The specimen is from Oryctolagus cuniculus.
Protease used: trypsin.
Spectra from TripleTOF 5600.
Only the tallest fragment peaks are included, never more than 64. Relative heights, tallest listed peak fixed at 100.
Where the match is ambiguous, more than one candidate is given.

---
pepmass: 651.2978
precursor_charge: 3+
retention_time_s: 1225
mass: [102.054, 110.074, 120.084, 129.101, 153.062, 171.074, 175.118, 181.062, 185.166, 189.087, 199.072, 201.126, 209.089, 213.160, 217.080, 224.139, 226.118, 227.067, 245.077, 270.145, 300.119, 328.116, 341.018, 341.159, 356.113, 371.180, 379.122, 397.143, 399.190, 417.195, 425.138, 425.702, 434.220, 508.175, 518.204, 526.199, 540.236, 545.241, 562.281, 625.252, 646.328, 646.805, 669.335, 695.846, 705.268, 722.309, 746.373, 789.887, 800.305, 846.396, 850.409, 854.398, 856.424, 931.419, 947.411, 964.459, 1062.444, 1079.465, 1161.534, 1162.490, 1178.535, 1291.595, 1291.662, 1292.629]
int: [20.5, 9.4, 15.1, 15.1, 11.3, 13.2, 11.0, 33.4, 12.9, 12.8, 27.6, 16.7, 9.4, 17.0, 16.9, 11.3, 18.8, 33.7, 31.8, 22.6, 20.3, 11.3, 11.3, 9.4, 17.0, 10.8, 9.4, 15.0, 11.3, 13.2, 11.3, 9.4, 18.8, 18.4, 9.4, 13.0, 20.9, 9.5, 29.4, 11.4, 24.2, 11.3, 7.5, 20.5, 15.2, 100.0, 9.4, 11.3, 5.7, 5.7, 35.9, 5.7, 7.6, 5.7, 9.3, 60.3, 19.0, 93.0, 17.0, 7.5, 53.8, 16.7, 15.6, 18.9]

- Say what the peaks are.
  102.054 a1, 175.118 y1, 185.166 int. VL-CO, 189.087 int. ST, 213.160 int. VL, 217.080 a2, 227.067 b2-H2O, 245.077 b2, 356.113 b3-H2O, 417.195 y3-NH3, 425.702 y6++, 434.220 y3, 518.204 int. DNKC(cam), 540.236 y8++, 545.241 y4-NH3, 562.281 y4, 646.328 y10++, 695.846 y11++, 705.268 y5-NH3, 722.309 y5, 746.373 y12++, 789.887 y13++, 850.409 y6, 854.398 y14++, 947.411 y7-NH3, 964.459 y7, 1062.444 y8-NH3, 1079.465 y8, 1161.534 y9-NH3, 1178.535 y9

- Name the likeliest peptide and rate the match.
  EDESTVLVDNKC(cam)QC(cam)VR (confidence 0.99)

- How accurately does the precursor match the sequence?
  The theoretical value, m/z 651.2998, yields a relative error of -3.0 ppm.

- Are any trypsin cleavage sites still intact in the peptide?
  Cleavage was missed after K11, for a total of 1.

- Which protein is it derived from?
  Immunoglobulin J chain (JCHAIN, P23108), residues 1 to 16.

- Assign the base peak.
  m/z 722.309 represents y5, namely the last 5 residues (CQCVR), charge 1+.